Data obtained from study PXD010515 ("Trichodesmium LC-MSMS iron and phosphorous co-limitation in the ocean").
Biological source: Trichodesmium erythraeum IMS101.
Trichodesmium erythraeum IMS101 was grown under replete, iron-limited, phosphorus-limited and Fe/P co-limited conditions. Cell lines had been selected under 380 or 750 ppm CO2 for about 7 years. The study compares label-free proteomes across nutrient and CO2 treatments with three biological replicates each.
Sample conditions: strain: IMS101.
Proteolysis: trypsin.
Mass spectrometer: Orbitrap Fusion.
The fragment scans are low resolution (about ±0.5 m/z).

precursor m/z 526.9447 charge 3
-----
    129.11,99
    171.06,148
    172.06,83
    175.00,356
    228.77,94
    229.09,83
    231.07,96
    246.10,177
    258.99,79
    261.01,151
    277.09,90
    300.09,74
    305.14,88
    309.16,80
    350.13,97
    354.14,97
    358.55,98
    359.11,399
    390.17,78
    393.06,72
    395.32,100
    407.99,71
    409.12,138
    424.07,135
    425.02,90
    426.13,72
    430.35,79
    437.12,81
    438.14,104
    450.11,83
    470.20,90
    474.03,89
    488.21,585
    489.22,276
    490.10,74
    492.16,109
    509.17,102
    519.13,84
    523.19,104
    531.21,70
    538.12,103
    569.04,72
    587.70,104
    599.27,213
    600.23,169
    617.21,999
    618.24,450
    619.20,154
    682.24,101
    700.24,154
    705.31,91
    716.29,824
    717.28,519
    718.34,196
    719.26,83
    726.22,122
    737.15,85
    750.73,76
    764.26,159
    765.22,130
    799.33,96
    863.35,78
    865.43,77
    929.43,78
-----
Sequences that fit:
#1 IM[Oxidation]FELGGVVEEIAR (very high, 99%)
Chemical formula: C70H115N17O22S; Intensity explained: 47%; Backbone bonds with an ion: 10 of 13; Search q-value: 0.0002; Measured neutral mass: 1577.812 Da; Residues whose order the peaks leave open: I1-M2, F3-L5
Labelled peaks:
-----
    129.11,99 = ?
    171.06,148 = ?
    172.06,83 = ?
    175.00,356 = y1+
    228.77,94 = ?
    229.09,83 = ?
    231.07,96 = ?
    246.10,177 = y2+
    258.99,79 = ?
    261.01,151 = b2+
    277.09,90 = ?
    300.09,74 = ?
    305.14,88 = ?
    309.16,80 = y5++
    350.13,97 = ?
    354.14,97 = ?
    358.55,98 = ?
    359.11,399 = y3+
    390.17,78 = b3-H2O+
    393.06,72 = ?
    395.32,100 = ?
    407.99,71 = ?
    409.12,138 = ?
    424.07,135 = ?
    425.02,90 = ?
    426.13,72 = ?
    430.35,79 = ?
    437.12,81 = y8++
    438.14,104 = ?
    450.11,83 = ?
    470.20,90 = y4-H2O+
    474.03,89 = ?
    488.21,585 = y4+
    489.22,276 = ?
    490.10,74 = ?
    492.16,109 = ?
    509.17,102 = a4+
    519.13,84 = b4-H2O+
    523.19,104 = ?
    531.21,70 = ?
    538.12,103 = ?
    569.04,72 = ?
    587.70,104 = ?
    599.27,213 = ?
    600.23,169 = ?
    617.21,999 = y5+
    618.24,450 = y5+ M+1
    619.20,154 = ?
    682.24,101 = ?
    700.24,154 = ?
    705.31,91 = ?
    716.29,824 = y6+
    717.28,519 = ?
    718.34,196 = ?
    719.26,83 = ?
    726.22,122 = ?
    737.15,85 = ?
    750.73,76 = ?
    764.26,159 = b7+
    765.22,130 = ?
    799.33,96 = ?
    863.35,78 = b8+
    865.43,77 = ?
    929.43,78 = y9+
-----